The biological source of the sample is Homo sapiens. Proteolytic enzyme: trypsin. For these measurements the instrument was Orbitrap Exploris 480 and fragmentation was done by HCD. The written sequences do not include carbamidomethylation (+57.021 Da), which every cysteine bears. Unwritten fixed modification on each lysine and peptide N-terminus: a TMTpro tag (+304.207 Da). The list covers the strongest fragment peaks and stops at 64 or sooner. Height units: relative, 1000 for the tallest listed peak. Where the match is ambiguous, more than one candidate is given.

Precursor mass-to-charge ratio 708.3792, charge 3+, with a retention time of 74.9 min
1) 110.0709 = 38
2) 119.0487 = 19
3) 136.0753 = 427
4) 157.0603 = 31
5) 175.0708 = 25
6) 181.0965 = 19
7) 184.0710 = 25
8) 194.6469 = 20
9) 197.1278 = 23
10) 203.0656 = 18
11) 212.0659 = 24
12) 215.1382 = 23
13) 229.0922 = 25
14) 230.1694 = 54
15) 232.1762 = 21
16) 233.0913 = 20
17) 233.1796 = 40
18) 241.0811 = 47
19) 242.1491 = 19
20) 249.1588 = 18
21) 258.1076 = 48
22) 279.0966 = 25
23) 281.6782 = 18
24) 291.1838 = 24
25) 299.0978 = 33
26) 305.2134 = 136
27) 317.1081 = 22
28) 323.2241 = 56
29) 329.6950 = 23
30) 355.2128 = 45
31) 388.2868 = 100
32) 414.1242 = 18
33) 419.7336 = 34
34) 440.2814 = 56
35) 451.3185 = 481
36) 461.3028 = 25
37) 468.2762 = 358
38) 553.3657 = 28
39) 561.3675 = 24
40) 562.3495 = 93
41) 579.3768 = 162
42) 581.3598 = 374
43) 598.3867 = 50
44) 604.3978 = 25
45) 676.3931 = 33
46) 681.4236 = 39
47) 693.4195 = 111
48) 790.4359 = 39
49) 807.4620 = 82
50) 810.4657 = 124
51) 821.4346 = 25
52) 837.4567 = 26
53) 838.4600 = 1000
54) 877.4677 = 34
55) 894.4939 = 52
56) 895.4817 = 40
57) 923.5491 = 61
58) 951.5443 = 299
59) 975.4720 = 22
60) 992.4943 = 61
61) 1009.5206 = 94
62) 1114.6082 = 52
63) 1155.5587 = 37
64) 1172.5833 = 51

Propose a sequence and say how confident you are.
YLQEIYN(+0.98)SNNQK
Probability: 90%

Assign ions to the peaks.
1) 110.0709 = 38 [unknown]
2) 119.0487 = 19 [unknown]
3) 136.0753 = 427 [imm Y]
4) 157.0603 = 31 [unknown]
5) 175.0708 = 25 [internal N(+0.98)S-CO]
6) 181.0965 = 19 [unknown]
7) 184.0710 = 25 [unknown]
8) 194.6469 = 20 [unknown]
9) 197.1278 = 23 [unknown]
10) 203.0656 = 18 [internal N(+0.98)S]
11) 212.0659 = 24 [unknown]
12) 215.1382 = 23 [unknown]
13) 229.0922 = 25 [internal NN]
14) 230.1694 = 54 [unknown]
15) 232.1762 = 21 [unknown]
16) 233.0913 = 20 [unknown]
17) 233.1796 = 40 [unknown]
18) 241.0811 = 47 [unknown]
19) 242.1491 = 19 [internal LQ]
20) 249.1588 = 18 [unknown]
21) 258.1076 = 48 [internal QE]
22) 279.0966 = 25 [internal YN(+0.98)]
23) 281.6782 = 18 [y2-NH3++]
24) 291.1838 = 24 [unknown]
25) 299.0978 = 33 [internal N(+0.98)SN-H2O]
26) 305.2134 = 136 [intact tag]
27) 317.1081 = 22 [internal N(+0.98)SN]
28) 323.2241 = 56 [unknown]
29) 329.6950 = 23 [unknown]
30) 355.2128 = 45 [unknown]
31) 388.2868 = 100 [unknown]
32) 414.1242 = 18 [unknown]
33) 419.7336 = 34 [unknown]
34) 440.2814 = 56 [a1]
35) 451.3185 = 481 [y1]
36) 461.3028 = 25 [unknown]
37) 468.2762 = 358 [b1]
38) 553.3657 = 28 [a2]
39) 561.3675 = 24 [y2-H2O]
40) 562.3495 = 93 [y2-NH3]
41) 579.3768 = 162 [y2]
42) 581.3598 = 374 [b2]
43) 598.3867 = 50 [unknown]
44) 604.3978 = 25 [unknown]
45) 676.3931 = 33 [y3-NH3]
46) 681.4236 = 39 [a3]
47) 693.4195 = 111 [y3]
48) 790.4359 = 39 [y4-NH3]
49) 807.4620 = 82 [y4]
50) 810.4657 = 124 [a4]
51) 821.4346 = 25 [b4-NH3]
52) 837.4567 = 26 [unknown]
53) 838.4600 = 1000 [b4]
54) 877.4677 = 34 [y5-NH3]
55) 894.4939 = 52 [y5]
56) 895.4817 = 40 [unknown]
57) 923.5491 = 61 [a5]
58) 951.5443 = 299 [b5]
59) 975.4720 = 22 [unknown]
60) 992.4943 = 61 [y6-NH3]
61) 1009.5206 = 94 [y6]
62) 1114.6082 = 52 [b6]
63) 1155.5587 = 37 [y7-NH3]
64) 1172.5833 = 51 [y7]

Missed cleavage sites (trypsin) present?
None were missed.